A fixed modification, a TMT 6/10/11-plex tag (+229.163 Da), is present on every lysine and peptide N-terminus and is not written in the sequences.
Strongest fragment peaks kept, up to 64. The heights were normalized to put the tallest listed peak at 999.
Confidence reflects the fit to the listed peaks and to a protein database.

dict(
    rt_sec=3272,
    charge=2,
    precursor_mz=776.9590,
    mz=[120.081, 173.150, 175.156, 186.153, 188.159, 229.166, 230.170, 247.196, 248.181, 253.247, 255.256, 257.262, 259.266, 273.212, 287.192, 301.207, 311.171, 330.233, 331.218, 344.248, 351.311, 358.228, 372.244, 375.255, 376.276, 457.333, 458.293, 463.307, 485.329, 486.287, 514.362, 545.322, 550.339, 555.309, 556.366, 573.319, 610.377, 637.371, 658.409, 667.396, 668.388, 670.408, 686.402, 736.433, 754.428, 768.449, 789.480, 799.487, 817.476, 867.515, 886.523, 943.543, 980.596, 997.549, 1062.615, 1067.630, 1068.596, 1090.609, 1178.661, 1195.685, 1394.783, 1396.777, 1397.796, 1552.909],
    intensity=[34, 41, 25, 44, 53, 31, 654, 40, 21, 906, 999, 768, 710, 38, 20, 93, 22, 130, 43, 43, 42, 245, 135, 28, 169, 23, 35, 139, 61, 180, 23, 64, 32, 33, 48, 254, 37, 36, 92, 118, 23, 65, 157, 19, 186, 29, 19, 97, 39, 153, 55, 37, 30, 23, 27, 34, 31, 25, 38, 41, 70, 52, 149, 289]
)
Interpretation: AAIANFVSSSK
Est. probability: 90%
Close rivals: none close
Modified residues: only the fixed ones | Monoisotopic mass: 1551.9026 Da | Cleavages seen: 10 of 10 | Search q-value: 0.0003 | From protein: Protein disulfide-isomerase (KIW84_076133, A0A9D4VVN5) | Location: 298-308 | Observed mass: 1551.903 Da
Identified fragments: cleaved tag at 230.170; parent at 1552.909; y1 at 376.276; y2 at 463.307; b2 at 372.244; b1 at 301.207; b5 at 670.408; b3 at 485.329; b4 at 556.366; a2 at 344.248; b6 at 817.476; a1 at 273.212; y4 at 637.371; imm(F) at 120.081; y3 at 550.339; y8 at 1068.596; parent-NH3²⁺ at 768.449; a9 at 1062.615; b9 at 1090.609; a3 at 457.333; y7 at 997.549; a6 at 789.480; y5 at 736.433

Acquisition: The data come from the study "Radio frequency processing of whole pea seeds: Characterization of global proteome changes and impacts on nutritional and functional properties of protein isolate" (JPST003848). Species: Lathyrus oleraceus subsp. oleraceus. Protein digestion was performed with trypsin. Instrument for these spectra: Q Exactive.